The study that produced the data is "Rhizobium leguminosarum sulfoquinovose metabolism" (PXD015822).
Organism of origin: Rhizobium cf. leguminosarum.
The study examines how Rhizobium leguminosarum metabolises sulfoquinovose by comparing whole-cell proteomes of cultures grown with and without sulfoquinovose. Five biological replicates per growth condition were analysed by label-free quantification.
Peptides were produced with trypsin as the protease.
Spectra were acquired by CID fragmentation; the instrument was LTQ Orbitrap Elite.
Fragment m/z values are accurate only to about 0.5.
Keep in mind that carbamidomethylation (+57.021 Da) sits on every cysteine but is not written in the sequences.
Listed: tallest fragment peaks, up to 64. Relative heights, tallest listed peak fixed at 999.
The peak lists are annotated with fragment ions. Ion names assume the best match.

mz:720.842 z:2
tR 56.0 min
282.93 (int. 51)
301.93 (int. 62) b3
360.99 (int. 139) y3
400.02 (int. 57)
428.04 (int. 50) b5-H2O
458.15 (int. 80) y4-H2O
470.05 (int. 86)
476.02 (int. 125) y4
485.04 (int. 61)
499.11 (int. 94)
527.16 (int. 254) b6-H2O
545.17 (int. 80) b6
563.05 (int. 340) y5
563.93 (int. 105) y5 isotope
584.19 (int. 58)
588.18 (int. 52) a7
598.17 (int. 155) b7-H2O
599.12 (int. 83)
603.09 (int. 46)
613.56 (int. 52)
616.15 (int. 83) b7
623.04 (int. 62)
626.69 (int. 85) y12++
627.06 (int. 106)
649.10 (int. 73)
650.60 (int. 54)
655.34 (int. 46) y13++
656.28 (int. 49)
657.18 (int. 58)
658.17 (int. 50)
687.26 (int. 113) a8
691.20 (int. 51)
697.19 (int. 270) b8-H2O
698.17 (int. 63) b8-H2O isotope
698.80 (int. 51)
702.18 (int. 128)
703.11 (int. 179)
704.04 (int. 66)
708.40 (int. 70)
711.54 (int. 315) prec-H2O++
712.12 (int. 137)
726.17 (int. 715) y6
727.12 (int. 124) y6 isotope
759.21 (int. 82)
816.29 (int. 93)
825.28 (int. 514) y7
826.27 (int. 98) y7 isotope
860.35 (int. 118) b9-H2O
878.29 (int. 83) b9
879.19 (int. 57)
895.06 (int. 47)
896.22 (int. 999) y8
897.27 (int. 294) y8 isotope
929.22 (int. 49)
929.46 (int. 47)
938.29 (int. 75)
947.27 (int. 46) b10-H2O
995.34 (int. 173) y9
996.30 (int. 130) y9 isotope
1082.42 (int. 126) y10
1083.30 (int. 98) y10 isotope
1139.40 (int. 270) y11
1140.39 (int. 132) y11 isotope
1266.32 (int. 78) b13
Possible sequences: {"MGIGSVAVYSDADR": "99%"}
Modifications: none
Chemical formula: C60H97N17O22S
Monoisotopic mass: 1439.6715 Da
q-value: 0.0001
Protein match: Urea carboxylase (uca, A0A7Y2R499)
Position in protein: 24-37
Precursor neutral mass: 1439.669 Da
Order not fixed by the main ion series: A12-D13